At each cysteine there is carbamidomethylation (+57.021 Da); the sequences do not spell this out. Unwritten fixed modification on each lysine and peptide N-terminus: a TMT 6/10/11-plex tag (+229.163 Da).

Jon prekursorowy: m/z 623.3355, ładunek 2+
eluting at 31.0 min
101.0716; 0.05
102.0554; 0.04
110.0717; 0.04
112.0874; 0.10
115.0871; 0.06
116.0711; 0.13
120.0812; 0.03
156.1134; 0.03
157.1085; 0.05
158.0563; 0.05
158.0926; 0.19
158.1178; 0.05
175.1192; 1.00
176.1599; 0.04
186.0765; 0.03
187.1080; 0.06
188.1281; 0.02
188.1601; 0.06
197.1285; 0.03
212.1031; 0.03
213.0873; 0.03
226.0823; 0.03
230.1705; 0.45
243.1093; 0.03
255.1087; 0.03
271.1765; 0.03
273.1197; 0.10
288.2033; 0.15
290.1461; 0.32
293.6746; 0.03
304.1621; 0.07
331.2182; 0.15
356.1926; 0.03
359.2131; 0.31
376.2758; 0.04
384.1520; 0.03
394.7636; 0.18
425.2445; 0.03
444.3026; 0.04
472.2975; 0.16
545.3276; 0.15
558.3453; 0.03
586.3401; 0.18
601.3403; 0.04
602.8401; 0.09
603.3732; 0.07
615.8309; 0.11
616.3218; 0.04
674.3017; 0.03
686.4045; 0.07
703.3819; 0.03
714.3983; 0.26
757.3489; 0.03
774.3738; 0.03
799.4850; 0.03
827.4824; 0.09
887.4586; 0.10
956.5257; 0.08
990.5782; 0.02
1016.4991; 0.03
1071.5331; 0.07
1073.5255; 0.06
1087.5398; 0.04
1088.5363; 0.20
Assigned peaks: 175.1192 (y1+) | 290.1461 (y2+) | 774.3738 (y6+) | 887.4586 (y7+) | 359.2131 (b1+) | 472.2975 (b2+) | 586.3401 (b3+) | 714.3983 (b4+) | 827.4824 (b5+) | 956.5257 (b6+) | 157.1085 (y1-H2O+) | 158.0926 (y1-NH3+) | 273.1197 (y2-NH3+) | 757.3489 (y6-NH3+) | 331.2182 (a1+) | 444.3026 (a2+) | 558.3453 (a3+) | 686.4045 (a4+) | 799.4850 (a5+) | 243.1093 (internal NQ) | 356.1926 (internal LNQ) | 101.0716 (Q immonium) | 102.0554 (E immonium) | 112.0874 (R-NH3 immonium) | 230.1705 (intact tag)
ID: ELNQLEDR (almost certain, 99%)
Formula: C49[13C]4H89N14[15N]O19; Theoretical neutral mass: 1244.6564 Da; Precursor mass error: +0.1 ppm; Intensity explained: 63%; Backbone bonds with an ion: 7 of 7; Neutral mass: 1244.656 Da; Residues whose order the peaks leave open: none

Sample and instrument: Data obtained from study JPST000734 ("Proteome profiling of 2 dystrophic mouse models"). The biological source of the sample is Mus musculus. Experimental condition: strain: C57BL/6 background; material: tibialis anterior muscle; health: mixed: healthy and Duchenne muscular dystrophy models; multiplexed genotypes: wild type, mdx, mdx52 (3 mice each); fraction: IEF fraction 23. The peptides result from digestion with trypsin. The mass spectrometer used was Q Exactive, with HCD as the fragmentation method.